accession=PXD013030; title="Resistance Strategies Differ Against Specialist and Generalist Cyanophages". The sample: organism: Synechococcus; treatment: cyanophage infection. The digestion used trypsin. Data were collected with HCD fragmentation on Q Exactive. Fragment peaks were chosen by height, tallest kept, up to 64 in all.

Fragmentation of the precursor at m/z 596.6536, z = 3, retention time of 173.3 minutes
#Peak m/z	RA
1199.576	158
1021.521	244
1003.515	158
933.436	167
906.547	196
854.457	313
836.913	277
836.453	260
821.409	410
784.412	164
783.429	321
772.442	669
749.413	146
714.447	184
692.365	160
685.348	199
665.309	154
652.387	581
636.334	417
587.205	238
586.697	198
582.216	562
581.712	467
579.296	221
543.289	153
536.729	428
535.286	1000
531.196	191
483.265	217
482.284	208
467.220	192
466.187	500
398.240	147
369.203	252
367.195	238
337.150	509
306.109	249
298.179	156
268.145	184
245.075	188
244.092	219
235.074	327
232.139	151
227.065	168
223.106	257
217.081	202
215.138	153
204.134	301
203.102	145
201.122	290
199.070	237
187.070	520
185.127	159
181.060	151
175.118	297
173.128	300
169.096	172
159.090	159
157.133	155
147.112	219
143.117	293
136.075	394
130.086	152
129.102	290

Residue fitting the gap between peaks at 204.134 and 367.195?
The gap amounts to 163.061; the matching residue is tyrosine (Y) at residue mass 163.063.

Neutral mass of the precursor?
The value is 1786.939 Da, the product of (m/z − 1.00728) and 3.

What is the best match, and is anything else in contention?
EDPVRLELSLTPAYGK, probability 99%

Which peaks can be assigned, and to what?
535.286 = y5, 772.442 = y14(2+), 636.334 = y6, 821.409 = b7-18, 136.075 = immonium Y, 204.134 = y2, 129.102 = y1-18, 836.453 = y8, 1021.521 = b9-18, 367.195 = y3, 147.112 = y1, 217.081 = a2, 245.075 = b2, 268.145 = y5(2+), 227.065 = b2-18, 692.365 = b6-18, 130.086 = y1-17, 749.413 = y7

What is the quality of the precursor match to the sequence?
Theoretical m/z 596.6561; mass error -4.2 ppm.

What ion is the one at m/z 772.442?
Ion y14(2+) is the peak at m/z 772.442: the last 14 residues (PVRLELSLTPAYGK), charge 2+.

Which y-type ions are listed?
y1, y2, y3, y5, y6, y7, y8 and y14.